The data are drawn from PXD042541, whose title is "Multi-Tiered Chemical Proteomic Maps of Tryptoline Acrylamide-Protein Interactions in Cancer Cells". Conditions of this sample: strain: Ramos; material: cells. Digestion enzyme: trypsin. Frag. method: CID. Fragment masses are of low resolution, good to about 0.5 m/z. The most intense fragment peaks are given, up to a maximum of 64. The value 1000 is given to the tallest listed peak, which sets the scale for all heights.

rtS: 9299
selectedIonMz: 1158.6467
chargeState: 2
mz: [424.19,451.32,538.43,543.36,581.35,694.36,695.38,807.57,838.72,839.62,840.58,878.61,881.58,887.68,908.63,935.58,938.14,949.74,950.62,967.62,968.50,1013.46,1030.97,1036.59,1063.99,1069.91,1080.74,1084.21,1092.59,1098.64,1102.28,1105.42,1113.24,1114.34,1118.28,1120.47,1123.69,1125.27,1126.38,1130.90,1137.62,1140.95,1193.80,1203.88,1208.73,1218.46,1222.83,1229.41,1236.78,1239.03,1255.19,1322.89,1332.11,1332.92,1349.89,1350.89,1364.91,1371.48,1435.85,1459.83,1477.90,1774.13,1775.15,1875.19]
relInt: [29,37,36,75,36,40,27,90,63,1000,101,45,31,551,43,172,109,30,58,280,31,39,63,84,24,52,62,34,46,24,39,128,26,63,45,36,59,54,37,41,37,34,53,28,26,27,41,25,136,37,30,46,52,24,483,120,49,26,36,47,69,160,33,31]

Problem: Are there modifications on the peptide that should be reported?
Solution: Yes. To report: acetylation on the N-terminus and a TMTpro tag on K20.

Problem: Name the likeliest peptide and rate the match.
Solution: (+42.01)-AAASVTPPGSLELLQPGFSK(+304.21)
P(correct): 99%

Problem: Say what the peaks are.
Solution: 451.32: y1; 538.43: y2; 543.36: b6; 839.62: y5; 840.58: y5 isotope; 881.58: b10; 887.68: y14²⁺; 938.14: y15²⁺; 949.74: y6-H2O; 950.62: y6-NH3; 967.62: y6; 968.50: y6 isotope; 1080.74: y7; 1102.28: y19²⁺; 1123.69: b12; 1193.80: y8; 1208.73: a13; 1236.78: b13; 1322.89: y9; 1349.89: b14; 1350.89: b14 isotope; 1459.83: b15-H2O; 1477.90: b15; 1774.13: y14; 1775.15: y14 isotope; 1875.19: y15

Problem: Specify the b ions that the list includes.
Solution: b6, b10, b12, b13, b14 and b15.

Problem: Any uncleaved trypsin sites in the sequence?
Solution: None present.